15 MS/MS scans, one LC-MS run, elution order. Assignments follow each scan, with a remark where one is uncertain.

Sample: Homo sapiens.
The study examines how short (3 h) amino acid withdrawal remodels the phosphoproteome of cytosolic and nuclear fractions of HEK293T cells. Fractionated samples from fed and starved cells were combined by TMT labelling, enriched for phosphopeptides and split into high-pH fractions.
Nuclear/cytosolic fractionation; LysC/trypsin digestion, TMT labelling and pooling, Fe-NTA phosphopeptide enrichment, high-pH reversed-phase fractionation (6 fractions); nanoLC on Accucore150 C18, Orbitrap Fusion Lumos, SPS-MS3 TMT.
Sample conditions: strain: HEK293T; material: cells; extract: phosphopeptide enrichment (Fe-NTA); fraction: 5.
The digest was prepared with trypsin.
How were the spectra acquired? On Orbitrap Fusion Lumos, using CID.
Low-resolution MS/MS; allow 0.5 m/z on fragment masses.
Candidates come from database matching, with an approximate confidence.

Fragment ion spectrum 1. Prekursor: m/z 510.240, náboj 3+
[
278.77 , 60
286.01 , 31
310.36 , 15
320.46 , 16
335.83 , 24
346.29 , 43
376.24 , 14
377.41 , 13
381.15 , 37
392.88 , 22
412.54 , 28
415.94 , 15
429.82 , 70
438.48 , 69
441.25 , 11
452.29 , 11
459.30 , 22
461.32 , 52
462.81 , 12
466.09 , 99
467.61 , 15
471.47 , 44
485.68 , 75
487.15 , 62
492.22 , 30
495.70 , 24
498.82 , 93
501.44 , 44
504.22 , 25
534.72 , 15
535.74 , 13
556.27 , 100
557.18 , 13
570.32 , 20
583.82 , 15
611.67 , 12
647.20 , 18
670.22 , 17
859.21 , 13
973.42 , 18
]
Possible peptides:
1. (+229.16)-SNS(+79.97)FNNPLGNR, probability 0.60
2. (+229.16)-S(+79.97)NSFNNPLGNR, probability 0.40
The fragments leave the site open.
Organism: Homo sapiens
Fragment annotation (best match): {"y5^2": 278.77, "y6^2": 335.83, "y3": 346.29, "b5-H3PO4^2": 381.15, "y7^2": 392.88, "b6-H3PO4^2": 438.48, "y4-H2O": 441.25, "y4": 459.30, "y8^2": 466.09, "b6^2 or b7-H3PO4^2": 487.15, "parent-H2O^3": 504.22, "y5": 556.27, "y5+i": 557.18, "a3": 570.32, "y6": 670.22, "b5": 859.21, "b6": 973.42}

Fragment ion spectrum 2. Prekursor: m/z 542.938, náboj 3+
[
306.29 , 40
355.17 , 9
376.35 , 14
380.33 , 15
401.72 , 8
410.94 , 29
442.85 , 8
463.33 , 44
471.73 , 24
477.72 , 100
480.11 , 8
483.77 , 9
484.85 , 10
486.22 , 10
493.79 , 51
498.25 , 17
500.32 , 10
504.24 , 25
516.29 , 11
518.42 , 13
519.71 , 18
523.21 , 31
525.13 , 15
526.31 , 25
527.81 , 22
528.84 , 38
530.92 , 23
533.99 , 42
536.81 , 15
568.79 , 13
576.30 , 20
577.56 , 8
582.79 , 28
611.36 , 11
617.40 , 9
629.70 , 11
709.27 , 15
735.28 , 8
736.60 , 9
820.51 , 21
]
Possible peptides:
1. (+229.16)-RS(+79.97)SS(+79.97)PFLSK(+229.16), probability 0.60
2. (+229.16)-RSS(+79.97)S(+79.97)PFLSK(+229.16), probability 0.25
3. (+229.16)-RS(+79.97)S(+79.97)SPFLSK(+229.16), probability 0.10
The fragments leave the site open.
Organism: Homo sapiens
Fragment annotation (best match): {"b4-H3PO4^2": 355.17, "y1": 376.35, "y5^2": 410.94, "y2": 463.33, "b6-H3PO4^2": 477.72, "b6^2": 526.31, "b7-H3PO4^2": 533.99, "y3": 576.30, "b8-H3PO4^2": 577.56, "b7^2": 582.79, "b8-H2O^2": 617.40, "b4-H3PO4": 709.27, "y5": 820.51}

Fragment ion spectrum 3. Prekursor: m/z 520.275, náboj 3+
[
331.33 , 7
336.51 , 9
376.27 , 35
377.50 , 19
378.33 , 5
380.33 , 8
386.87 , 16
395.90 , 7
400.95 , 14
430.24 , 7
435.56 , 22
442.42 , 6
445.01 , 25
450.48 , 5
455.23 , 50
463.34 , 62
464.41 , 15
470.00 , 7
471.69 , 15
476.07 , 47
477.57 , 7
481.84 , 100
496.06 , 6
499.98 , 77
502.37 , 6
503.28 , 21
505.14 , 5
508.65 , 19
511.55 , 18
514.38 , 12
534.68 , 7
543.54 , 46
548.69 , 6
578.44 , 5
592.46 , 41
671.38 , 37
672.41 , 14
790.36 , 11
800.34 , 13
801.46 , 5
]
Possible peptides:
1. (+229.16)-LSLQES(+79.97)ESK(+229.16), probability 0.99
Calculated monoisotopic mass: 1557.8057 Da
Organism: Homo sapiens
Fragment annotation: {"y4-H3PO4^2": 331.33, "b4^2": 336.51, "y1": 376.27, "y4^2": 380.33, "y5-H3PO4^2": 395.90, "b5^2": 400.95, "b2": 430.24, "y5^2": 445.01, "y2": 463.34, "y2+i": 464.41, "b7-H3PO4^2 or y6-H2O^2": 499.98, "y6^2": 508.65, "parent-H2O^3": 514.38, "b8-H3PO4^2 or b3": 543.54, "b7^2": 548.69, "y3 or b8^2": 592.46, "b4": 671.38, "b4+i": 672.41, "y5-H3PO4": 790.36, "b5": 800.34, "b5+i": 801.46}

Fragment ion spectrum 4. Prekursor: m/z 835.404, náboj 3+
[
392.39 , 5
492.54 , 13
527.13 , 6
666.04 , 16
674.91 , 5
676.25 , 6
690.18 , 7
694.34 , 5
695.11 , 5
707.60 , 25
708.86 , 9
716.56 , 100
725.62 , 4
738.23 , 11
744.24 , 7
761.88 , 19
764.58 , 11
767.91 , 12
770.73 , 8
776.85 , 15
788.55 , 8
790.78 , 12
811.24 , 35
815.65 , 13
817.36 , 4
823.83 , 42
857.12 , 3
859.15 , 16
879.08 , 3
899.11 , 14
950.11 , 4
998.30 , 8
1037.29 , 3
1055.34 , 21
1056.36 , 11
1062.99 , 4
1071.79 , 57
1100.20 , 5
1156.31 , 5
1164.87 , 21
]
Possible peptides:
1. (+229.16)-K(+229.16)PVTVS(+79.97)PTTPTS(+79.97)PTEGEAS, probability 0.50
2. (+229.16)-K(+229.16)PVTVS(+79.97)PTT(+79.97)PTSPTEGEAS, probability 0.20
3. (+229.16)-K(+229.16)PVTVS(+79.97)PTTPT(+79.97)SPTEGEAS, probability 0.10
4. (+229.16)-K(+229.16)PVT(+79.97)VSPTTPTS(+79.97)PTEGEAS, probability 0.05
The fragments leave the site open.
Organism: Homo sapiens
Fragment annotation (best match): {"b3^2": 392.39, "b5^2": 492.54, "b6-H3PO4^2": 527.13, "b8^2": 674.91, "b9-H3PO4^2": 676.25, "y7": 690.18, "b9-H2O^2": 716.56, "b11-H2O^2": 815.65, "y8": 857.12, "b12-H3PO4^2": 859.15, "b12-H2O^2": 899.11, "y10-H2O": 1037.29, "y10": 1055.34, "y10+i": 1056.36, "b15^2": 1071.79, "b16^2": 1100.20, "y11": 1156.31, "b17^2": 1164.87}

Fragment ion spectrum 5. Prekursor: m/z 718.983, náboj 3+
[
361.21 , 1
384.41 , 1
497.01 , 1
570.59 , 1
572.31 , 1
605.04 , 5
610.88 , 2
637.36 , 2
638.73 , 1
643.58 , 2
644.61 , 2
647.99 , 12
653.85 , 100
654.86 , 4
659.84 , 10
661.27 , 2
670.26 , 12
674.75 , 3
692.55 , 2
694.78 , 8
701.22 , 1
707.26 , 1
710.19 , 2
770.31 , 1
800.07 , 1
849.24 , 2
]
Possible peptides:
1. (+229.16)-RPHFPQFS(+79.97)YS(+79.97)ASGRE, probability 0.40
2. (+229.16)-RPHFPQFS(+79.97)YSAS(+79.97)GRE, probability 0.30
3. (+229.16)-RPHFPQFS(+79.97)Y(+79.97)SASGRE, probability 0.10
The fragments leave the site open.
Organism: Homo sapiens
Fragment annotation (best match): {"b8-H3PO4^2": 605.04, "b8^2": 653.85, "b14^3": 670.26, "y11^2": 694.78}

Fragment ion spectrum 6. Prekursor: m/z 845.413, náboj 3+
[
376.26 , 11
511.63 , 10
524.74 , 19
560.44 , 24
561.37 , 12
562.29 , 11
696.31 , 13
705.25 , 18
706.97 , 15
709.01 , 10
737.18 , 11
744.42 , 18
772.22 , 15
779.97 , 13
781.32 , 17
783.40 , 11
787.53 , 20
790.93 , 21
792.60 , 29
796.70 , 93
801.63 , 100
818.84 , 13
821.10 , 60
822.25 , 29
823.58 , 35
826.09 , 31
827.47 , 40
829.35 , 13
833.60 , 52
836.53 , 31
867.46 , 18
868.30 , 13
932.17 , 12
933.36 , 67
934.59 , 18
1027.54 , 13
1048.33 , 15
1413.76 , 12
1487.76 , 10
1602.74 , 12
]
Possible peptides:
1. (+229.16)-ES(+79.97)GVGQTDWSGVEAGEFLK(+229.16), probability 0.45
2. (+229.16)-ESGVGQT(+79.97)DWSGVEAGEFLK(+229.16), probability 0.25
3. (+229.16)-ESGVGQTDWS(+79.97)GVEAGEFLK(+229.16), probability 0.20
The fragments leave the site open.
Organism: Homo sapiens
Fragment annotation (best match): {"y1": 376.26, "b13-H3PO4^2": 772.22, "b13^2": 821.10, "b15-H3PO4^2": 836.53, "b6": 867.46, "b11": 1413.76}

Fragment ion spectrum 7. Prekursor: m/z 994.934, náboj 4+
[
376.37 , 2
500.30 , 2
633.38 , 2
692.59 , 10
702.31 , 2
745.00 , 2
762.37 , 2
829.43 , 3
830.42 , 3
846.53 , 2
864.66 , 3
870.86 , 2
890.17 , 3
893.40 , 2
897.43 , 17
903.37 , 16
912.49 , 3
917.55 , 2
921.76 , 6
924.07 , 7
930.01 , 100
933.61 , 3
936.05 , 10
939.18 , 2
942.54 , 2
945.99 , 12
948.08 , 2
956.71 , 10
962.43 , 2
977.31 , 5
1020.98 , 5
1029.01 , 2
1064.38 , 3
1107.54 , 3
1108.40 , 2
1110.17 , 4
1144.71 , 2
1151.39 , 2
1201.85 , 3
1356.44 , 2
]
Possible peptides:
1. (+229.16)-TSGSGT(+79.97)PSGSSADSSTSSSSSSSGVFSSSYAMEQEK(+229.16), probability 0.15
2. (+229.16)-TSGS(+79.97)GTPSGSSADSSTSSSSSSSGVFSSSYAMEQEK(+229.16), probability 0.05
3. (+229.16)-TSGSGTPSGSS(+79.97)ADSSTSSSSSSSGVFSSSYAMEQEK(+229.16), probability 0.05
4. (+229.16)-TSGSGTPSGS(+79.97)SADSSTSSSSSSSGVFSSSYAMEQEK(+229.16), probability 0.05
The fragments leave the site open.
Fragment annotation (best match): {"y1": 376.37, "y3": 633.38, "b6-H3PO4": 702.31, "y4": 762.37, "y13^2": 846.53, "y14^2": 890.17, "y5": 893.40, "b7": 897.43, "y15^2": 933.61, "y19^2": 1107.54, "y21^2": 1201.85}

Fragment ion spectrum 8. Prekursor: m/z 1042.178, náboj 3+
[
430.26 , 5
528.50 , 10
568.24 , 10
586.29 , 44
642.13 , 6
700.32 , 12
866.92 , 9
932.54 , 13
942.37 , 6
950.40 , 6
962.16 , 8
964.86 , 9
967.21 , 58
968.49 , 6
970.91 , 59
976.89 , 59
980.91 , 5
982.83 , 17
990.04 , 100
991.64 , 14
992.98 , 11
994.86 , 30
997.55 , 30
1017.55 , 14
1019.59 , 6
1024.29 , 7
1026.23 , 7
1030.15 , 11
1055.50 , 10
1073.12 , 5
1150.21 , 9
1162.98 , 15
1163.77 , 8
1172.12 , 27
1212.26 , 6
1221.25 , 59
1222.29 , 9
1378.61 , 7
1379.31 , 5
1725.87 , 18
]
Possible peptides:
1. (+229.16)-TVSS(+79.97)PPTS(+79.97)PRPGSAATVSASTSNIIPPR, probability 0.75
2. (+229.16)-TVS(+79.97)SPPTS(+79.97)PRPGSAATVSASTSNIIPPR, probability 0.10
The fragments leave the site open.
Organism: Homo sapiens
Fragment annotation (best match): {"b2": 430.26, "y10^2": 528.50, "b4-H3PO4": 586.29, "b10^2 or b11-H3PO4^2": 700.32, "y19-H2O^2 or y27^3": 932.54, "b16^2": 942.37, "y20-H2O^2": 980.91, "b17-H2O^2": 982.83, "y20^2": 990.04, "y10": 1055.50, "y24-H3PO4^2": 1172.12, "y24-H2O^2": 1212.26, "y24^2": 1221.25, "y18": 1725.87}

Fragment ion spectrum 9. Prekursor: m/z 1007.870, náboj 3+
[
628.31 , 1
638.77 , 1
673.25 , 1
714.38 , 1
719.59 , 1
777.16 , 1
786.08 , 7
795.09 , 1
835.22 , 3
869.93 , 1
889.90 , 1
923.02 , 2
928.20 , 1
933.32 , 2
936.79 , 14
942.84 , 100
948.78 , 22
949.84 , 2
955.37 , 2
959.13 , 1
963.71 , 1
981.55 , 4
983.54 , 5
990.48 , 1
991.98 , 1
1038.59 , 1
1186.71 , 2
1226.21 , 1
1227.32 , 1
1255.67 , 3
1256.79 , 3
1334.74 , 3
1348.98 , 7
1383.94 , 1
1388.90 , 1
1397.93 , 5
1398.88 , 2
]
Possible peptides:
1. (+229.16)-IEVK(+229.16)EES(+79.97)PQS(+79.97)K(+229.16)AETELK(+229.16), probability 0.90
Calculated monoisotopic mass: 3020.5895 Da
Organism: Homo sapiens
Fragment annotation: {"y10-H3PO4^2": 786.08, "y10^2": 835.22, "b7-H3PO4": 1255.67, "b7-H3PO4+i": 1256.79}

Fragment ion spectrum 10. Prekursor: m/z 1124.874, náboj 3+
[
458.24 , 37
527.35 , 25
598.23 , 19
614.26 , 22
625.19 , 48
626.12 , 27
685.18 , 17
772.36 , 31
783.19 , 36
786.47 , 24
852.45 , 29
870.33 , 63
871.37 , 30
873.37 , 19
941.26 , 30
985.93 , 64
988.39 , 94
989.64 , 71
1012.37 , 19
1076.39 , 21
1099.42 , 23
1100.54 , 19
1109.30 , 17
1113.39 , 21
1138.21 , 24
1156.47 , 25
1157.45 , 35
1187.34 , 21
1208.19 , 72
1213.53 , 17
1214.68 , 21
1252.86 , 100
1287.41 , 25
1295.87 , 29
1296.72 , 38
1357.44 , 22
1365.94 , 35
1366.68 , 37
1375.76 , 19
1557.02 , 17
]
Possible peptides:
1. (+229.16)-TSPVTASDPAGPSYAAATLQASSAASSAS(+79.97)PVSR, probability 0.85
2. (+229.16)-TSPVTASDPAGPSYAAATLQASSAASS(+79.97)ASPVSR, probability 0.05
The fragments leave the site open.
Calculated monoisotopic mass: 3371.6085 Da
Organism: Homo sapiens
Fragment annotation (best match): {"y4": 458.24, "y5-H3PO4": 527.35, "y6-H3PO4": 598.23, "b4": 614.26, "y5": 625.19, "y7-H3PO4": 685.18, "y8-H3PO4": 772.36, "y7": 783.19, "b6": 786.47, "y8": 870.33, "b7": 873.37, "y9": 941.26, "b8 or y20^2": 988.39, "y10": 1012.37, "y11": 1099.42, "y11+i": 1100.54, "y23^2": 1109.30, "b10": 1156.47, "b11": 1213.53, "y14-H3PO4": 1287.41, "b26^2": 1295.87, "b28-H2O^2": 1365.94}

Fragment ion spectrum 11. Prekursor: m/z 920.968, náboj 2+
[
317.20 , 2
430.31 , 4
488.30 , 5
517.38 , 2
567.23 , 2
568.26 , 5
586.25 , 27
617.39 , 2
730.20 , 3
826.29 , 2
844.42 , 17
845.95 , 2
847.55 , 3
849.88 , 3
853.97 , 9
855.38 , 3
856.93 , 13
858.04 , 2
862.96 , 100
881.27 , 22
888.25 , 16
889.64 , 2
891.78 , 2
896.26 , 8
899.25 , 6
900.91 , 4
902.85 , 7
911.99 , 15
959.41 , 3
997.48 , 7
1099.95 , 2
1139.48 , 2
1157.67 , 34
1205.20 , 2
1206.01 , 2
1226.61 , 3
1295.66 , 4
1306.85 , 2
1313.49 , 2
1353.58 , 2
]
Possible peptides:
1. (+229.16)-SLSS(+79.97)PTDNLELSLR, probability 0.98
Calculated monoisotopic mass: 1839.9182 Da
Organism: Homo sapiens
Fragment annotation: {"b1": 317.20, "b2": 430.31, "y4": 488.30, "b3": 517.38, "b4-H3PO4": 586.25, "y5": 617.39, "y6": 730.20, "y7": 844.42, "b7-H3PO4": 899.25, "parent-H2O^2": 911.99, "y8": 959.41, "b7": 997.48, "y10-H2O": 1139.48, "y10": 1157.67, "y11-H3PO4": 1226.61, "y12-H3PO4": 1313.49, "b10": 1353.58}

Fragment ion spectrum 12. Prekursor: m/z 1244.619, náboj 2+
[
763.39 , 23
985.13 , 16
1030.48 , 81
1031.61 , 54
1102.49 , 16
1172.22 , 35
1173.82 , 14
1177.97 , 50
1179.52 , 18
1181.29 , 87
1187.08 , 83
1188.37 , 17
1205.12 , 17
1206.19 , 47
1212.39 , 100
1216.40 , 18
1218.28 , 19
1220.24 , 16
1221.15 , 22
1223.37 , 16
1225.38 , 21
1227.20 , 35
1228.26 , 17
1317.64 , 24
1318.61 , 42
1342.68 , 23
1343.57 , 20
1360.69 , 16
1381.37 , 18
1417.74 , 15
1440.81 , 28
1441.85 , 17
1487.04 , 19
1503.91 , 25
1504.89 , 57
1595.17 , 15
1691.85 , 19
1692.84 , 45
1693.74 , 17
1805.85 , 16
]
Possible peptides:
1. (+229.16)-TS(+79.97)SVLGMSVESAPAVEEEK(+229.16), probability 0.40
2. (+229.16)-TSS(+79.97)VLGMSVESAPAVEEEK(+229.16), probability 0.35
3. (+229.16)-T(+79.97)SSVLGMSVESAPAVEEEK(+229.16), probability 0.15
The fragments leave the site open.
Organism: Homo sapiens
Fragment annotation (best match): {"y4": 763.39, "y7": 1030.48, "y7+i": 1031.61, "y10": 1317.64, "b12-H3PO4": 1360.69, "y12": 1503.91, "y14": 1691.85}

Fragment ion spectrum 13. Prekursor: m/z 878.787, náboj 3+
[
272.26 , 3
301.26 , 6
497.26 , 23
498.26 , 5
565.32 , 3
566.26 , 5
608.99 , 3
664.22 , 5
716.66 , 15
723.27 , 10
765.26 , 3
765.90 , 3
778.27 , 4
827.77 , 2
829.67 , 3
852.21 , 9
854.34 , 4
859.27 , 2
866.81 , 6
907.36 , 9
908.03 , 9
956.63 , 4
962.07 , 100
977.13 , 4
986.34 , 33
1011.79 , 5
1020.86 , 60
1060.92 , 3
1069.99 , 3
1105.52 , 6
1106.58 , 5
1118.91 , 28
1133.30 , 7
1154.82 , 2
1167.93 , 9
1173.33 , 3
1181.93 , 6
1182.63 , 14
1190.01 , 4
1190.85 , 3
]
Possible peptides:
1. (+229.16)-APVPEPGLDLSLSPRPDS(+79.97)PQPR, probability 0.98
Calculated monoisotopic mass: 2633.3417 Da
Organism: Homo sapiens
Fragment annotation: {"y2": 272.26, "b1": 301.26, "y4 or b3": 497.26, "y9^2": 565.32, "y5-H3PO4": 566.26, "y5": 664.22, "y13-H3PO4^2": 716.66, "b5": 723.27, "y13^2": 765.26, "y7-H3PO4": 778.27, "y16^2": 908.03, "y17^2": 956.63, "b17-H2O^2": 977.13, "b17^2": 986.34, "y18^2": 1020.86, "b9": 1105.52, "b9+i": 1106.58, "y20^2": 1118.91, "b20-H3PO4^2": 1133.30, "y21^2": 1167.93}

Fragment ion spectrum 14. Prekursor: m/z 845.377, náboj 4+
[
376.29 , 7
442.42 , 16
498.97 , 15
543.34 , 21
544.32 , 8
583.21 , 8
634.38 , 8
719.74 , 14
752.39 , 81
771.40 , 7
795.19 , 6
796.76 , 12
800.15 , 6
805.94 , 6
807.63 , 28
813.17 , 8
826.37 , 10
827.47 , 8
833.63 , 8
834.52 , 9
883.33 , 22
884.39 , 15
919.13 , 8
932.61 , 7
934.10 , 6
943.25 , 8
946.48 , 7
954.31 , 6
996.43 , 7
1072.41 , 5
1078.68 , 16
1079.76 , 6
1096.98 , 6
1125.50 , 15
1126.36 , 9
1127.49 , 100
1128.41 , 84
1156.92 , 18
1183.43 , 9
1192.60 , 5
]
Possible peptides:
1. (+229.16)-EALPWGLEPQDVQSS(+79.97)DEMRS(+79.97)PEGYLR, probability 0.45
2. (+229.16)-EALPWGLEPQDVQS(+79.97)SDEMRS(+79.97)PEGYLR, probability 0.20
3. (+229.16)-EALPWGLEPQDVQSSDEMRS(+79.97)PEGY(+79.97)LR, probability 0.15
4. (+229.16)-EALPWGLEPQDVQSS(+79.97)DEMRSPEGY(+79.97)LR, probability 0.05
The fragments leave the site open.
Organism: Homo sapiens
Fragment annotation (best match): {"b7^2": 498.97, "b3": 543.34, "b3+i": 544.32, "y17^3": 719.74, "y18^3": 752.39, "b5": 826.37, "b6 or y7-H2O": 883.33, "b7": 996.43, "y17^2 or y18-H3PO4^2": 1078.68, "b8": 1125.50, "b8+i": 1126.36, "y18^2": 1127.49, "y19-NH3^2 or y19-H2O^2": 1183.43}

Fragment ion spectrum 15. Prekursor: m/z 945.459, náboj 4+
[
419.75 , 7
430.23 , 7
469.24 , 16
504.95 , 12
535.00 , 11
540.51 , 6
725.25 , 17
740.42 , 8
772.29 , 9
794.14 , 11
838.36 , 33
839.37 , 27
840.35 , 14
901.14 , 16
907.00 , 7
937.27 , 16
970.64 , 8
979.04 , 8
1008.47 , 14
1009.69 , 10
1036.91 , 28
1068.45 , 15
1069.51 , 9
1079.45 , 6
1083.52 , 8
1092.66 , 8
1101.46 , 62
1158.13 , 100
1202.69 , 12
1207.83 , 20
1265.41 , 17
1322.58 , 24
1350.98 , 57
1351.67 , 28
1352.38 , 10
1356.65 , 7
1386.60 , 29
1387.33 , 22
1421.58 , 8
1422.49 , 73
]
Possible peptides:
1. (+229.16)-SLT(+79.97)NLVAAGDDVLEDQEILMHHPPQVDELDR, probability 0.55
2. (+229.16)-S(+79.97)LTNLVAAGDDVLEDQEILMHHPPQVDELDR, probability 0.45
The fragments leave the site open.
Organism: Homo sapiens
Fragment annotation (best match): {"b5^2": 419.75, "b2": 430.23, "b6^2": 469.24, "b7^2": 504.95, "b8^2": 540.51, "b4": 725.25, "b5-H3PO4": 740.42, "y19^3": 772.29, "b5": 838.36, "y16^2": 979.04, "b7": 1008.47, "y17^2": 1036.91, "y9": 1068.45, "y9+i": 1069.51, "b8": 1079.45, "y18^2": 1101.46, "y22^2": 1322.58, "y23^2": 1350.98, "b22^2": 1356.65, "y24^2": 1386.60, "y25^2": 1421.58}